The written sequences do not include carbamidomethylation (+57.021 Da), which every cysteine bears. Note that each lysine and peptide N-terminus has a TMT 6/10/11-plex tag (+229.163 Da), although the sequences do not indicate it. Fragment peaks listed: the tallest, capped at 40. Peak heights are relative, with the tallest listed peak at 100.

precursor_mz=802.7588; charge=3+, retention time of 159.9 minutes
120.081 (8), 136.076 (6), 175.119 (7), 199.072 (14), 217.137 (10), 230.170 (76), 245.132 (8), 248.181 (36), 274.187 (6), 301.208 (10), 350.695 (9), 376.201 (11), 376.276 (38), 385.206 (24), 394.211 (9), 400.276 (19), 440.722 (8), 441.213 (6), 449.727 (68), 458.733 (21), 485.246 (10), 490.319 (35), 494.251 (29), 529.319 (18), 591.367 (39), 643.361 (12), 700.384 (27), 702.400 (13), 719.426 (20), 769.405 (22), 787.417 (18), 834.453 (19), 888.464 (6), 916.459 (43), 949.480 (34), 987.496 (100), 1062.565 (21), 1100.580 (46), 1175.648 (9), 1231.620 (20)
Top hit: AVENGSEALMILDDQTNK
Assignment confidence: very high, 99%
PTMs: only the fixed ones; Formula: C96[13C]8H174N24[15N]2O36S; Theoretical neutral mass: 2405.2514 Da; Bond coverage: 17 of 17; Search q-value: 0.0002; Protein: Disabled homolog 2 (DAB2, P98082); Residues: 188-205; Precursor neutral mass: 2405.255 Da; Order taken from the database: none
Fragment annotation:
internal-LM-28 217.14
cleaved tag 230.17
internal-LM 245.13
b1 301.21
y1 376.28
b2 400.28
y2 490.32
b3 529.32
y3 591.37
b4 643.36
b5 700.38
y4-17 702.40
y4 719.43
b6-18 769.41
b6 787.42
y5 834.45
a7 888.46
b7 916.46
y6 949.48
b8 987.50
y7 1062.57
b9 1100.58
y8 1175.65
b10 1231.62

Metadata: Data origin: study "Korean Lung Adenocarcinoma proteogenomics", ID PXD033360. The sample was obtained from Homo sapiens. Sample details: material: lung tissue; clinical group: never-smoker lung adenocarcinoma without EGFR or ALK alteration; extract: tryptic peptides, high-pH reversed-phase fraction, global proteome; fraction: 1. Enzyme: trypsin. Spectra from Q Exactive, fragmentation method HCD.